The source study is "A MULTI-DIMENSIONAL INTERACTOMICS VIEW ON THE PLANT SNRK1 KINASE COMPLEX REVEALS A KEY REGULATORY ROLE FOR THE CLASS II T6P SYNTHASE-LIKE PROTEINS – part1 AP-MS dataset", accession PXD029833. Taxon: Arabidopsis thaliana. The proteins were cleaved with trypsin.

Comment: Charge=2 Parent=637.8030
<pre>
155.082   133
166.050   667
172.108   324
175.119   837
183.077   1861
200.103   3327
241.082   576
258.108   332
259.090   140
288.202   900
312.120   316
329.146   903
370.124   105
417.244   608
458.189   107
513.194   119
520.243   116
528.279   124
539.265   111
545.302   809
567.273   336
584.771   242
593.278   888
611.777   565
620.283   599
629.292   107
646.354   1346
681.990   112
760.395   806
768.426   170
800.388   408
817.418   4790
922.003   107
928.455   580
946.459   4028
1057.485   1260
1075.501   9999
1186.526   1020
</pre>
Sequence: AQEEGNTQELR, 99%
PTMs: none; Elemental formula: C50H83N17O22; Mass error: +1.2 ppm; Bond coverage: 9 of 10; Measured neutral mass: 1273.591 Da; Stretches of unproven order: A1-Q2
Matched peaks: a2+ 172.11, y1+ 175.12, b2-NH3+ 183.08, b2+ 200.10, internal-EE-H2O 241.08, internal-QE 258.11, internal-EE 259.09, y2+ 288.20, b3-NH3+ 312.12, b3+ 329.15, y3+ 417.24, b4+ 458.19, y4-NH3+ 528.28, y4+ 545.30, y10-H2O++ 593.28, p-NH3++ 629.29, y5+ 646.35, y6+ 760.40, y7-NH3+ 800.39, y7+ 817.42, y8-H2O+ 928.46, y8+ 946.46, y9-H2O+ 1057.49, y9+ 1075.50, y10-NH3+ 1186.53